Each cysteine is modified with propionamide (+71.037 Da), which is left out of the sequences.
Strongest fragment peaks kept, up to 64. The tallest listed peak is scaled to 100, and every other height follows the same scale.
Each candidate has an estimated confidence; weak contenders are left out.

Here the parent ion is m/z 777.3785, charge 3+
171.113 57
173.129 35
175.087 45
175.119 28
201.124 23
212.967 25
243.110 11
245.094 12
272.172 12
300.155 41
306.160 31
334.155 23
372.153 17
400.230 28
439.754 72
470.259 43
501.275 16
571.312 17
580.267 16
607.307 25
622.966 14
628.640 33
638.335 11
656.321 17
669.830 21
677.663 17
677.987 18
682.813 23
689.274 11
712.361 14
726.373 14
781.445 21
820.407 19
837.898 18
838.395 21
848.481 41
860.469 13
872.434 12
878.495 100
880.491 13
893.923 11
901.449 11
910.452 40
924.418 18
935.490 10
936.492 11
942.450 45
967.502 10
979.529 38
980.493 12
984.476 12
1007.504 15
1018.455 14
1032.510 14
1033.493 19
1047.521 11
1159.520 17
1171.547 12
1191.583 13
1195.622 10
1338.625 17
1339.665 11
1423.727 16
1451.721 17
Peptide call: GLEFPM[Oxidation]TDLDM[Oxidation]LSPIHTPQR - almost certain, 99%
Molecular formula: C101H160N26O33S2 | Precursor error: +2.3 ppm | Bonds covered: 13 of 19 | Protein match: Target of myb1 membrane trafficking protein (TOM1, A0A3Q1MAL1) | Organism: Bos taurus | Observed mass: 2329.114 Da | Order not shown by the fragments: G1-L2, T7-D8, L9-D10, M11-L12, P14-I15, P18-Q19
Explained peaks:
171.113 57 b2
173.129 35 unassigned
175.087 45 unassigned
175.119 28 y1
201.124 23 unassigned
212.967 25 unassigned
243.110 11 unassigned
245.094 12 unassigned
272.172 12 unassigned
300.155 41 b3
306.160 31 unassigned
334.155 23 unassigned
372.153 17 unassigned
400.230 28 y3
439.754 72 unassigned
470.259 43 unassigned
501.275 16 y4
571.312 17 unassigned
580.267 16 unassigned
607.307 25 unassigned
622.966 14 unassigned
628.640 33 unassigned
638.335 11 y5
656.321 17 unassigned
669.830 21 unassigned
677.663 17 y17+++
677.987 18 unassigned
682.813 23 unassigned
689.274 11 unassigned
712.361 14 y12++
726.373 14 unassigned
781.445 21 unassigned
820.407 19 y14++
837.898 18 unassigned
838.395 21 unassigned
848.481 41 y7
860.469 13 unassigned
872.434 12 unassigned
878.495 100 unassigned
880.491 13 unassigned
893.923 11 y15++
901.449 11 unassigned
910.452 40 y16-CH4SO++
924.418 18 unassigned
935.490 10 y8
936.492 11 y8 isotope
942.450 45 y16++
967.502 10 unassigned
979.529 38 unassigned
980.493 12 unassigned
984.476 12 unassigned
1007.504 15 unassigned
1018.455 14 unassigned
1032.510 14 unassigned
1033.493 19 unassigned
1047.521 11 unassigned
1159.520 17 unassigned
1171.547 12 unassigned
1191.583 13 unassigned
1195.622 10 y10
1338.625 17 unassigned
1339.665 11 unassigned
1423.727 16 y12
1451.721 17 unassigned

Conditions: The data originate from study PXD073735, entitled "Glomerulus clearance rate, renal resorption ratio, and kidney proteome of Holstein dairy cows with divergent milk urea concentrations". The sample comes from Bos taurus. The sample: strain: German Holstein; material: kidney cortex and medulla; medium: total mixed ration, 15% crude protein. The peptides come from proteins digested with trypsin. Instrument for these spectra: Q Exactive HF.